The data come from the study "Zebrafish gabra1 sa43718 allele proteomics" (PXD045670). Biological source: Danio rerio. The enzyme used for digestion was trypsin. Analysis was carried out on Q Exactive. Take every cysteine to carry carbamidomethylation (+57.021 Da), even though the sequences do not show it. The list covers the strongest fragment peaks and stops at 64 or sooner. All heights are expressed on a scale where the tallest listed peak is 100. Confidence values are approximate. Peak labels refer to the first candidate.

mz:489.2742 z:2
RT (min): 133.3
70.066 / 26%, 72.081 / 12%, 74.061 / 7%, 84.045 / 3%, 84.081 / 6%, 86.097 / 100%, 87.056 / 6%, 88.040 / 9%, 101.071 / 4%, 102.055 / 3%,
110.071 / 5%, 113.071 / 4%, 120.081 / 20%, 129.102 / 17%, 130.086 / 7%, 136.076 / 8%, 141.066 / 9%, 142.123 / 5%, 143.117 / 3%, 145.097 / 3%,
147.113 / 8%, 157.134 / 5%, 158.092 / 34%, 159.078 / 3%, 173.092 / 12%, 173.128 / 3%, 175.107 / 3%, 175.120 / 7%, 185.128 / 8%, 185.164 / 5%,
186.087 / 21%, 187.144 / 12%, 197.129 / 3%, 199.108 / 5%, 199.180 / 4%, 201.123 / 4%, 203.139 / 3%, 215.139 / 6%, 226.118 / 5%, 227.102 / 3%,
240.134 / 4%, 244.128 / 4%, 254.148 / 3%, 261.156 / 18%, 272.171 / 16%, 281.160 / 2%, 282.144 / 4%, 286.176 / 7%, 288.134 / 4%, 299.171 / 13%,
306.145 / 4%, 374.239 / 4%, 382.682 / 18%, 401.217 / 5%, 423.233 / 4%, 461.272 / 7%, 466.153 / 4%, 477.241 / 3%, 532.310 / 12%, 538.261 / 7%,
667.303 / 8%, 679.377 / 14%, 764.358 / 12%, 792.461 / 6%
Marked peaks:
y1 +K	147.113
y2 +N	261.156
y3 +I	374.239
y4 +S	461.272
y5 +A	532.310
y6 +F	679.377
y7 +L	792.461
b2 +NA	186.087
b3 +L	299.171
y1-H2O	129.102
y1-NH3	130.086
y2-NH3	244.128
b3-H2O	281.160
b3-NH3	282.144
a1	87.056
a2	158.092
int. AS-H2O	141.066
int. AL-CO	157.134
int. AS	159.078
int. SI-CO	173.128
int. AL	185.128
int. SI	201.123
int. FAS-H2O	288.134
int. FAS	306.145
immonium K-NH3	84.081
immonium L/I	86.097
immonium F	120.081
Peptide candidates:
1. NALFASINK (99%)
PTMs: none | Chemical formula: C44H72N12O13 | Monoisotopic mass: 976.5342 Da | Precursor error: -0.3 ppm | Matched intensity: 58% | Cleavages seen: 7 of 8 | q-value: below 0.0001 | Source protein: Adenylyl cyclase-associated protein (cap1, Q6YBS2) | Observed mass: 976.534 Da